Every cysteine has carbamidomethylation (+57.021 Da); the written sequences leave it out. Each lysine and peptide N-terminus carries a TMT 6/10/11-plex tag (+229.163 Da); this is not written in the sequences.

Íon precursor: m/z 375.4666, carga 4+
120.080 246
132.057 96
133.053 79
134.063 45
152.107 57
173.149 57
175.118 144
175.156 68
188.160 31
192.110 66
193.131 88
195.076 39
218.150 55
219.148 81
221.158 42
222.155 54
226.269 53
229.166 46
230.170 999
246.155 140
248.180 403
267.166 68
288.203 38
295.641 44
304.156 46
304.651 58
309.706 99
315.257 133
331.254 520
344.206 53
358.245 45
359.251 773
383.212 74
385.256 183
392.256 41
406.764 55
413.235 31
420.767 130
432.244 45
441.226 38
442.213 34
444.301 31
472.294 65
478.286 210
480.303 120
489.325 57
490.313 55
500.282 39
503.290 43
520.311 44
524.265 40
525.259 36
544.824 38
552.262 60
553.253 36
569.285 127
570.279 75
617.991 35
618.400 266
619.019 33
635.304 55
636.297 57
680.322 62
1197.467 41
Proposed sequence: RLQVGGFEHAR
Match probability: 90%
Modifications: only the fixed ones; Chemical formula: C63[13C]4H108N21[15N]O17; Calculated mass: 1497.8367 Da; Mass error: +0.4 ppm; Intensity explained: 27%; Cleavages seen: 5 of 10; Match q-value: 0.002; Source protein: Mitochondrial thiamine pyrophosphate carrier (SLC25A19, Q9HC21); Location: 243-253
Annotation: 175.118 is y1 +R, 246.155 is y2 +A, 383.212 is y3 +H, 192.110 is y3^2, 392.256 is b5^2, 420.767 is b6^2 +G, 500.282 is precursor^3, 120.080 is imm. F, 230.170 is tag ion

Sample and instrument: This sample is of Homo sapiens origin. Sample details: strain: SaOS-2; material: osteosarcoma cells; tmt mix: MST4 overexpression and empty vector control, three replicates each. Proteins were cut into peptides with trypsin. Fragmentation was carried out by HCD, with Orbitrap Fusion as the instrument.